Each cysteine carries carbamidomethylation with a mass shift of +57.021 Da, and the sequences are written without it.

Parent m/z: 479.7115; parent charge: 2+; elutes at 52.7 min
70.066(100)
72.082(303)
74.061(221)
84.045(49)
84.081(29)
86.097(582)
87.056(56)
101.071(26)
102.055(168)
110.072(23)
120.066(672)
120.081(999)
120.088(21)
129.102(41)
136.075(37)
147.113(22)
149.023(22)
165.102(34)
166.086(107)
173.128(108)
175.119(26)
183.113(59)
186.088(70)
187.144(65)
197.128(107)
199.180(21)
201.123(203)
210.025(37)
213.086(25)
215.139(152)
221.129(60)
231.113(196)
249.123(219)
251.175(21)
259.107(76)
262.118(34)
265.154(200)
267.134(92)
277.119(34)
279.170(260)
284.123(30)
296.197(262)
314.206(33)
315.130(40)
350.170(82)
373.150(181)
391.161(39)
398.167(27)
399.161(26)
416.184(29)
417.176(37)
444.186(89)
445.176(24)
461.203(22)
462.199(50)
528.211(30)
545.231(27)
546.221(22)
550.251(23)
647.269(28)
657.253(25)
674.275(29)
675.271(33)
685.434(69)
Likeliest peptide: EFNAETFT
How sure: 98%
Elemental formula: C43H59N9O16; Monoisotopic mass: 957.4080 Da; Bond coverage: 5 of 7; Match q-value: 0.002; Organism: Homo sapiens
Peak assignments:
- y(1), 120.066
- y(2), 267.134
- b(2), 277.119
- b(3), 391.161
- b(4), 462.199
- y(3)-H2O, 350.170
- y(5)-H2O, 550.251
- b(2)-H2O, 259.107
- b(3)-H2O, 373.150
- b(4)-H2O, 444.186
- b(4)-NH3, 445.176
- b(6)-H2O, 674.275
- a(1), 102.055
- a(2), 249.123
- int NA, 186.088
- int FN, 262.118
- int NAE, 315.130
- imm T, 74.061
- imm E-H2O, 84.045
- imm N, 87.056
- imm F, 120.081

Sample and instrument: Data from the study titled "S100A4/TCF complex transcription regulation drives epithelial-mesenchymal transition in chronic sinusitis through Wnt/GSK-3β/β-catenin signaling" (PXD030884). Sample organism: Homo sapiens. Sample details: material: nasal mucosa tissue; clinical group: chronic rhinosinusitis. Proteolysis: trypsin. Tandem mass spectra were obtained on Q Exactive HF by means of HCD fragmentation.